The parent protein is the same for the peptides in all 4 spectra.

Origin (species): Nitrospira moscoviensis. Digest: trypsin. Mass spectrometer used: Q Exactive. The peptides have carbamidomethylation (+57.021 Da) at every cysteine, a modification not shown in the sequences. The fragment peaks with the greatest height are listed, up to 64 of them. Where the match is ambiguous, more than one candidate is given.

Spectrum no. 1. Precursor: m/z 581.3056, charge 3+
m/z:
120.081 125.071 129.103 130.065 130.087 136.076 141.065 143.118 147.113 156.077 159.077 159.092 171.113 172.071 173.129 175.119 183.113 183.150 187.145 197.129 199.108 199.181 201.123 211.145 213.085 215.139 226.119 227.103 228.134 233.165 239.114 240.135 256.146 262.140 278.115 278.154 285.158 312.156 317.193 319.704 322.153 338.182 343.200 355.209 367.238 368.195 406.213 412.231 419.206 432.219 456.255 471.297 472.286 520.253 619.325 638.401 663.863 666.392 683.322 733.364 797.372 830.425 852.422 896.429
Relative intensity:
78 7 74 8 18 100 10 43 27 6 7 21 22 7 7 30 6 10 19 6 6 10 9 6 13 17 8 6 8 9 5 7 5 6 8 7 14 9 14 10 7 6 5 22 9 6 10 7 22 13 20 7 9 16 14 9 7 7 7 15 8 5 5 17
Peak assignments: 175.119: y1; 322.153: y2; 419.206: y3; 520.253: y4; 683.322: y5; 797.372: y6; 171.113: b2; 355.209: y3-CH4SO; 456.255: y4-CH4SO; 619.325: y5-CH4SO; 733.364: y6-CH4SO; 896.429: y7-CH4SO; 367.238: b4-H2O; 143.118: a2; 285.158: int. ING; 136.076: imm(Y)
Best match: GLLTINGIYNYTPM[Oxidation]R (0.99)

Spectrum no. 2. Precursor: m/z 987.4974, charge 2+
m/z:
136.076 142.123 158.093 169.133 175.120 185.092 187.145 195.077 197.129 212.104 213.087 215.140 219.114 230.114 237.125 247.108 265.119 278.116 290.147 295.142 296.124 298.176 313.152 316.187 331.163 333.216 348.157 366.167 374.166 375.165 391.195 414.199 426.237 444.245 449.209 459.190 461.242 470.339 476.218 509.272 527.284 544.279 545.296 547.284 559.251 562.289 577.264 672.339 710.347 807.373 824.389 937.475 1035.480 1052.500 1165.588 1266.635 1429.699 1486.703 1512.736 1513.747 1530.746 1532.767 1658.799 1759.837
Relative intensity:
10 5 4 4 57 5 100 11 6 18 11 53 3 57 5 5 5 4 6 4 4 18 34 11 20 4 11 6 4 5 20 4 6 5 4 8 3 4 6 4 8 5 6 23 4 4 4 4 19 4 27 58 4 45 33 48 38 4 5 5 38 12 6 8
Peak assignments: 175.120: y1; 290.147: y2; 391.195: y3; 547.284: y5; 710.347: y6; 824.389: y7; 937.475: y8; 1052.500: y9; 1165.588: y10; 1266.635: y11; 1429.699: y12; 1530.746: y13; 1658.799: y14; 1759.837: y15; 215.140: b2; 316.187: b3; 444.245: b4; 545.296: b5; 158.093: y1-NH3; 374.166: y3-NH3; 807.373: y7-NH3; 1035.480: y9-NH3; 1512.736: y13-H2O; 197.129: b2-H2O; 298.176: b3-H2O; 426.237: b4-H2O; 527.284: b5-H2O; 187.145: a2; 212.104: int. TQ-H2O; 230.114: int. TQ; 237.125: int. TY-CO; 247.108: int. TY-H2O; 265.119: int. TY; 278.116: int. NY; 313.152: int. TQT-H2O; 331.163: int. TQT; 348.157: int. TYT-H2O; 366.167: int. TYT; 136.076: imm(Y); 1513.747: y13-H2O isotope
Best match: TITQTYTLDLNYGVTDR (0.99)

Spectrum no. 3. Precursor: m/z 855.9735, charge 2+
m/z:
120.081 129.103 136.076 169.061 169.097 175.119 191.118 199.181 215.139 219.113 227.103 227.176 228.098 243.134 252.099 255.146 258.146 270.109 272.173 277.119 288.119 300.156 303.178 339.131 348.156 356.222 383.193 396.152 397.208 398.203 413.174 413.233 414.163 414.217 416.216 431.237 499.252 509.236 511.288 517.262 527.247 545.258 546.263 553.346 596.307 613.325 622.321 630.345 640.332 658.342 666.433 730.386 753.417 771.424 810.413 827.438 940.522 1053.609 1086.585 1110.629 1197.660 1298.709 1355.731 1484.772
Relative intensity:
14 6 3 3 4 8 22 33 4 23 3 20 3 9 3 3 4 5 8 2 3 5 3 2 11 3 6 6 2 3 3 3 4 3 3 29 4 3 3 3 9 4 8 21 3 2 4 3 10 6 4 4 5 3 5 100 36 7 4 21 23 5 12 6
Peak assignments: 175.119: y1; 303.178: y3; 431.237: y4; 546.263: y5; 730.386: y7; 827.438: y8; 940.522: y9; 1053.609: y10; 1110.629: y11; 1197.660: y12; 1298.709: y13; 1355.731: y14; 1484.772: y15; 227.176: b2; 356.222: b3; 658.342: b7; 771.424: b8; 810.413: y8-NH3; 640.332: b7-H2O; 753.417: b8-H2O; 199.181: a2; 630.345: a7; 169.097: int. PA; 215.139: int. LE-CO; 243.134: int. LE; 258.146: int. SGI; 270.109: int. EGT-H2O; 288.119: int. EGT; 300.156: int. LEG; 397.208: int. PAID; 596.307: int. PAIDQA
Best match: LLEGTSGIIPAIDQAGR (0.99)

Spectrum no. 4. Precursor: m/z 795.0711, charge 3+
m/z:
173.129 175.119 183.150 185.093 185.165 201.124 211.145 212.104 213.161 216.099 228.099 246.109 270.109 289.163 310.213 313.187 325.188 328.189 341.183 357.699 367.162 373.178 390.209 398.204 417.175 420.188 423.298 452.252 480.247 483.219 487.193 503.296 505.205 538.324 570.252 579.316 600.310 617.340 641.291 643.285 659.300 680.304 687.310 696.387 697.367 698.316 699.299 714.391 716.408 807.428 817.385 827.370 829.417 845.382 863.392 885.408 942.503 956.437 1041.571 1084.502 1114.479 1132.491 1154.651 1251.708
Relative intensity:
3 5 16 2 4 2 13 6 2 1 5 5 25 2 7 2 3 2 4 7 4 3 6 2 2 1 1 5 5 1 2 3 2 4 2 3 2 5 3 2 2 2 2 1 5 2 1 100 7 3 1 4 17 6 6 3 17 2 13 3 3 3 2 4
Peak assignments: 175.119: y1; 289.163: y2; 390.209: y3; 503.296: y4; 617.340: y5; 714.391: y6; 357.699: y6++; 829.417: y7; 942.503: y8; 1041.571: y9; 1154.651: y10; 1251.708: y11; 246.109: b3; 659.300: b8; 863.392: b10; 1132.491: b13; 600.310: y5-NH3; 696.387: y6-H2O; 697.367: y6-NH3; 228.099: b3-H2O; 341.183: b4-H2O; 398.204: b5-H2O; 570.252: b7-H2O; 641.291: b8-H2O; 698.316: b9-H2O; 845.382: b10-H2O; 1114.479: b13-H2O; 173.129: int. SL-CO; 183.150: int. PI-CO; 185.165: int. IV-CO; 201.124: int. SL; 211.145: int. PI; 212.104: int. PN; 213.161: int. IV; 216.099: int. TN; 270.109: int. PGD; 310.213: int. PIV; 325.188: int. PNI; 328.189: int. VLD; 367.162: int. PGDP; 417.175: int. FPGD; 423.298: int. PIVL; 480.247: int. PGDPI; 538.324: int. PIVLD; 579.316: int. PGDPIV
Best match: SASLGDGAGFPGDPIVLDPNITNR (0.99)

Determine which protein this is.
Transporter (NITMOv2_1616, A0A0K2GAS0).

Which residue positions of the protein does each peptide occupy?
GLLTINGIYNYTPMR (48-62), LLEGTSGIIPAIDQAGR (63-79), TITQTYTLDLNYGVTDR (91-107), SASLGDGAGFPGDPIVLDPNITNR (277-300).

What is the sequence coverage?
20% of the sequence (73 out of 361 residues).